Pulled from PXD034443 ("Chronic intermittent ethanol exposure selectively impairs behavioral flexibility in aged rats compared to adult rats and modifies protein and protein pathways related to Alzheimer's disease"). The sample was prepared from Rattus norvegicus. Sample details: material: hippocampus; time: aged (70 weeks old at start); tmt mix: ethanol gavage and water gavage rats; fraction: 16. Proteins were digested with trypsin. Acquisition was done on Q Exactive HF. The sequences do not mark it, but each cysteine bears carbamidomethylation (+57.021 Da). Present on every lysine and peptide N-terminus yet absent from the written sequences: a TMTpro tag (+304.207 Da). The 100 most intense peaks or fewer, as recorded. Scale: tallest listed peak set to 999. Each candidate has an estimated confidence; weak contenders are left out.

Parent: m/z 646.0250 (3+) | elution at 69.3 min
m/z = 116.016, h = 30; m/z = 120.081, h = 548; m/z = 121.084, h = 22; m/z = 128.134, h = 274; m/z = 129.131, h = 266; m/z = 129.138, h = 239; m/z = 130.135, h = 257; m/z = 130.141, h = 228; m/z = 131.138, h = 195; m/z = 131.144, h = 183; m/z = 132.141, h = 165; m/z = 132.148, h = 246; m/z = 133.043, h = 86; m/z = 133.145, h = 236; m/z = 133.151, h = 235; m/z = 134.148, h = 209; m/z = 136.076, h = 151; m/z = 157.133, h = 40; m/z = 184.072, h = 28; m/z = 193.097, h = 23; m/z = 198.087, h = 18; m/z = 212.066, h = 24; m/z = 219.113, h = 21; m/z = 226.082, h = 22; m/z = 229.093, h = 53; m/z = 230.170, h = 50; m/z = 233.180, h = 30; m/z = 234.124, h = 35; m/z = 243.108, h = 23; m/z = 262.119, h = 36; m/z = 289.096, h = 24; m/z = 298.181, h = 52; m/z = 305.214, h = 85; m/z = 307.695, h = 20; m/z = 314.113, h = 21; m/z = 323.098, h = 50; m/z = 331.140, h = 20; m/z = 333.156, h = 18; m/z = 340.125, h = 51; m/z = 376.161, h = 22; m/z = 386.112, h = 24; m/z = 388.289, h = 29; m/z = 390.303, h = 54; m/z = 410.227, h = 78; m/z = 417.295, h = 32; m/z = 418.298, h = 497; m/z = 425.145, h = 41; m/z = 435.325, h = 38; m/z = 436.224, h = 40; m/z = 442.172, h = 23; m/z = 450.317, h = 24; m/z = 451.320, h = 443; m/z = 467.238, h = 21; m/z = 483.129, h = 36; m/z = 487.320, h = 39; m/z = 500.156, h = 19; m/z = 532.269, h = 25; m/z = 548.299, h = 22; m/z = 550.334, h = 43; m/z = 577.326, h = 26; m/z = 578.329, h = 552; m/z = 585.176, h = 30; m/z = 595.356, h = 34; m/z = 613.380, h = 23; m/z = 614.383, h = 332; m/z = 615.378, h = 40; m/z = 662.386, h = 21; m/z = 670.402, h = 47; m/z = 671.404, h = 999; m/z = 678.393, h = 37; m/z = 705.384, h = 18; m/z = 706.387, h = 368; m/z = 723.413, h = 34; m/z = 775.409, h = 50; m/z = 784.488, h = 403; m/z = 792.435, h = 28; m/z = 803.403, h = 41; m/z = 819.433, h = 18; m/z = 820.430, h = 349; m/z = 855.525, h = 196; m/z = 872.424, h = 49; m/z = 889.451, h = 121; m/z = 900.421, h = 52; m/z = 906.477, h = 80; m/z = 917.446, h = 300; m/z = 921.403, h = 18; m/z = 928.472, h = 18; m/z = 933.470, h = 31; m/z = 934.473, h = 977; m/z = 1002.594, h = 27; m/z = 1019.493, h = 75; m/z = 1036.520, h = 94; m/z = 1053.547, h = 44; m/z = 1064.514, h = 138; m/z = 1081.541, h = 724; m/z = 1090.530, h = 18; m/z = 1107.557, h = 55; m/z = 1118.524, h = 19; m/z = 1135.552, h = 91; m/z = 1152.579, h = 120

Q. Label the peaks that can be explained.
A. y1 = 451.32; y2 = 614.38; y2++ = 307.70; y3 = 671.40; y4 = 784.49; y5 = 855.53; y6 = 1002.59; b1 = 418.30; b2 = 578.33; b3 = 706.39; b4 = 820.43; b5 = 934.47; b6 = 1081.54; b7 = 1152.58; b4-NH3 = 803.40; b5-NH3 = 917.45; b6-NH3 = 1064.51; b7-NH3 = 1135.55; a1 = 390.30; a2 = 550.33; a3 = 678.39; a4 = 792.44; a5 = 906.48; a6 = 1053.55; FA internal = 219.11; NN internal = 229.09; NF-CO internal = 234.12; QN internal = 243.11; NF internal = 262.12; CQ internal = 289.10; NFA internal = 333.16; NNF internal = 376.16; immonium F = 120.08; immonium C(cam) = 133.04; immonium Y = 136.08; intact tag = 305.21; reporter = 128.13; reporter = 129.13; reporter = 129.14; reporter = 130.14; reporter = 130.14; reporter = 131.14; reporter = 131.14; reporter = 132.14; reporter = 132.15; reporter = 133.15; reporter = 133.15; reporter = 134.15; immonium F isotope = 121.08

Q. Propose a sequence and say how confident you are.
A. LCQNNFALGYK (near certain, 99%)